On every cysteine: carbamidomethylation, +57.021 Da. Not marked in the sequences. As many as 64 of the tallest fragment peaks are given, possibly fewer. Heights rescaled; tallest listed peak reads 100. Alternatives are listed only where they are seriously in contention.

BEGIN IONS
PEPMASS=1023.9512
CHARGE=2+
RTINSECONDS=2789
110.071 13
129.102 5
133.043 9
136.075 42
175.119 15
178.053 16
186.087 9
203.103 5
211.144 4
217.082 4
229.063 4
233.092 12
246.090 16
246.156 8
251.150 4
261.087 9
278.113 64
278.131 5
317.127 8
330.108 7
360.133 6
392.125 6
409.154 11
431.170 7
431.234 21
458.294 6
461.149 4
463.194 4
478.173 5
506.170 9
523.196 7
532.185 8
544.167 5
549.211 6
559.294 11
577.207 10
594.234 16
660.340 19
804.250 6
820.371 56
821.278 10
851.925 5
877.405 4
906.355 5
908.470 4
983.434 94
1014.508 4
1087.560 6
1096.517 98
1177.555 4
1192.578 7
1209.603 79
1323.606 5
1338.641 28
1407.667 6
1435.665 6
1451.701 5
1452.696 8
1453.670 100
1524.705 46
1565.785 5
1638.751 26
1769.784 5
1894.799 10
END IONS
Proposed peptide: YNMNAN(deam)EILYCTQGQAR (prob. 99%)
Modifications: deamidation on N6
Theoretical neutral mass: 2045.8935 Da
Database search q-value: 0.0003
Precursor neutral mass: 2045.888 Da
Fragment matches: 1453.670: y12, 1096.517: y9, 983.434: y8, 1209.603: y10, 278.113: b2, 820.371: y7, 1524.705: y13, 136.075: Imm-Y, 1338.641: y11, 1638.751: y14, 431.234: y4, 660.340: y6, 246.090: int. NM, 594.234: b5, 175.119: y1, 409.154: b3, 559.294: y5, 821.278: b7-NH3, 577.207: b5-NH3, 506.170: b4-NH3, 261.087: b2-NH3, 186.087: int. NA, 133.043: Imm-C(cam), 317.127: int. MNA, 246.156: y2, 431.170: int. NMNA, 1192.578: y10-NH3, 523.196: b4, 1435.665: y12-H2O, 360.133: int. NMN, 392.125: b3-NH3, 1769.784: y15

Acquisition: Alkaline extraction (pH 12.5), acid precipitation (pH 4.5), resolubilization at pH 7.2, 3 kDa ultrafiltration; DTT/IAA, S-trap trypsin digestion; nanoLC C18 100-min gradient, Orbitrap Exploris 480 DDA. Experimental condition: organism: Brassica napus; material: rapeseed protein isolate; extract: alkaline extraction, acid precipitation, soluble at pH 7.2, ultrafiltration 3 kDa. The protease here was trypsin. Acquisition: HCD on Orbitrap Exploris 480.